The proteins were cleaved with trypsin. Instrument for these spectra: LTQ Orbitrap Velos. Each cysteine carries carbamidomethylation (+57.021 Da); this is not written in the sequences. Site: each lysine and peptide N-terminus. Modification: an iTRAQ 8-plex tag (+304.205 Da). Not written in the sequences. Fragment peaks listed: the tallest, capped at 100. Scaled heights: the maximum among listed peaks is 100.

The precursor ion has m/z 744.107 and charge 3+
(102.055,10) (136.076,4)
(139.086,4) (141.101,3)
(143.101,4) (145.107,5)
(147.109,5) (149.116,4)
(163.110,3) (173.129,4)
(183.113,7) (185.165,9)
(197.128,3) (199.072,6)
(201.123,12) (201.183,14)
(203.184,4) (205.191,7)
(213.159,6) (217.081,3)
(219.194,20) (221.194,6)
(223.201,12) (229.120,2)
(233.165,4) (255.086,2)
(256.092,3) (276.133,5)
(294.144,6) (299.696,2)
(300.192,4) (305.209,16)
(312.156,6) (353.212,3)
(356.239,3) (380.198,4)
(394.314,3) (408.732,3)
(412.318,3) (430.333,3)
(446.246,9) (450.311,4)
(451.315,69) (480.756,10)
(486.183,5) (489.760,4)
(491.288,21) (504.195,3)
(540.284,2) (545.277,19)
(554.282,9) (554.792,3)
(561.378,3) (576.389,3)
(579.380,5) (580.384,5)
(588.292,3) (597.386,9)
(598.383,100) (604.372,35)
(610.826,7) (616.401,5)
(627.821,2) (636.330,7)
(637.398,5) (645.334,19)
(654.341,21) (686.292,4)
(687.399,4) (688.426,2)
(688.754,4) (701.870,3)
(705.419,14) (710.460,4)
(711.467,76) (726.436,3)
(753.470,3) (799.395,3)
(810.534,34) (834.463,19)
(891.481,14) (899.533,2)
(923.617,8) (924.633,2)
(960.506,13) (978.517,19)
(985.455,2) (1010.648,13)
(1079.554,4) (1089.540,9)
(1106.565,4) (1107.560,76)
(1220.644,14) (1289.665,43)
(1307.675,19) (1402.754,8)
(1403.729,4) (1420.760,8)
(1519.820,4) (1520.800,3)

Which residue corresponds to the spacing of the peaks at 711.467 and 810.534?
Subtraction gives 99.067, which matches the residue mass of valine (V) (99.068).

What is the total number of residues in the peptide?
It has 14 residues.

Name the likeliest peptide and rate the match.
WITEGSEISLVLFK (secure)

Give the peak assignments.
598.383 y(2); 1107.560 b(7); 711.467 y(3); 451.315 y(1); 1289.665 b(9)-H2O; 604.372 b(2); 810.534 y(4); 491.288 b(1); 978.517 b(6); 834.463 b(4); 1307.675 b(9); 305.209 whole tag; 1220.644 b(8); 891.481 b(5); 705.419 b(3); 960.506 b(6)-H2O; 1010.648 y(6); 201.123 int. IS; 102.055 Imm-E; 185.165 int. LV-CO; 1089.540 b(7)-H2O; 1402.754 b(10)-H2O; 1420.760 b(10); 923.617 y(5); 183.113 int. IS-H2O; 199.072 int. SE-H2O; 213.159 int. LV; 300.192 int. SLV; 173.129 int. IS-CO; 1079.554 a(7); 1519.820 b(11); 217.081 int. SE; 356.239 y(3)^2+; 299.696 y(2)^2+